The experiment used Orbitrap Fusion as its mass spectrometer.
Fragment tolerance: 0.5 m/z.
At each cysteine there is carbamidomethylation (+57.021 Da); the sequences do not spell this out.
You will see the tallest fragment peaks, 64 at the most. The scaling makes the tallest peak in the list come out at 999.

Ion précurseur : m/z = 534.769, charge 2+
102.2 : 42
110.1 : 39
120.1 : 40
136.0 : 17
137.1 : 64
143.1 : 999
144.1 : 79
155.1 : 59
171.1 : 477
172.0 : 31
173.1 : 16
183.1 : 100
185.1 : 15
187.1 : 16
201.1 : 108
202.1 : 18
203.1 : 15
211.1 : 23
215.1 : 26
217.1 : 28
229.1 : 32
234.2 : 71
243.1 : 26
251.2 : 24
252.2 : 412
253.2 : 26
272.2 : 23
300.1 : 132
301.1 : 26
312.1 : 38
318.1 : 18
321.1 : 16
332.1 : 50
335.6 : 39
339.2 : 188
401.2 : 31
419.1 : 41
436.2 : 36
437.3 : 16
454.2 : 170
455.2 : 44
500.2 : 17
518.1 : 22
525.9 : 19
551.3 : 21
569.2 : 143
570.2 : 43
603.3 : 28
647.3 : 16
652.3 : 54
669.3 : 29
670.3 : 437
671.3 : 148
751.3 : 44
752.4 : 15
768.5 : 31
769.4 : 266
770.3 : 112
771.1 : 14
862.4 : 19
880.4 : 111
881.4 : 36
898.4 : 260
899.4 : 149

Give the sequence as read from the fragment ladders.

The precursor appears at m/z 534.769 with charge 2+; its neutral mass is 1067.523 Da.

y ladder (C-terminus first), start = water + proton (19.018):
y(n) 155.1: +136.1 = residues left unassigned
y(n) 252.2: +97.1 = P
y(n) 339.2: +87.0 = S
y(n) 454.2: +115.0 = D
y(n) 569.2: +115.0 = D
y(n) 670.3: +101.1 = T
y(n) 769.4: +99.1 = V
y(n) 898.4: +129.0 = E
Subtract the last y ion from the whole peptide (MH+): 170.1 = maybe A + V, or G + L/I; order not shown

Starting from a proton (1.007), the b series reads from the N-terminus:
b2 171.1: +170.1 = maybe A + V, or G + L/I; order not shown
b3 300.1: +129.0 = E
b5 500.2: +200.1 = maybe A + E, or L/I + S, or T + V; order not shown

That gives [170.1]EVTDDSP[136.1]; these steps do not settle the rest.

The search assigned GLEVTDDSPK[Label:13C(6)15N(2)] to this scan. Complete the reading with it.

GL accounts for the 170.1 gap (calc. 170.106).
K[Label:13C(6)15N(2)] accounts for the 136.1 gap (calc. 136.109).
The whole peptide comes to 1067.523 Da, against 1067.523 measured.

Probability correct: 0.99
What each peak is: y1 at 155.1, y2 at 252.2, y3 at 339.2, y4 at 454.2, y5 at 569.2, y6 at 670.3, y6 2+ at 335.6, y7 at 769.4, y8 at 898.4, b2 at 171.1, b3 at 300.1, b5 at 500.2, y1-H2O at 137.1, y2-H2O at 234.2, y4-H2O at 436.2, y5-H2O at 551.3, y6-H2O at 652.3, y7-H2O at 751.3, y8-H2O at 880.4, a2 at 143.1, a3 at 272.2, y4 M+1 at 455.2, y5 M+1 at 570.2, y6 M+1 at 671.3, y7 M+1 at 770.3, y8 M+1 at 899.4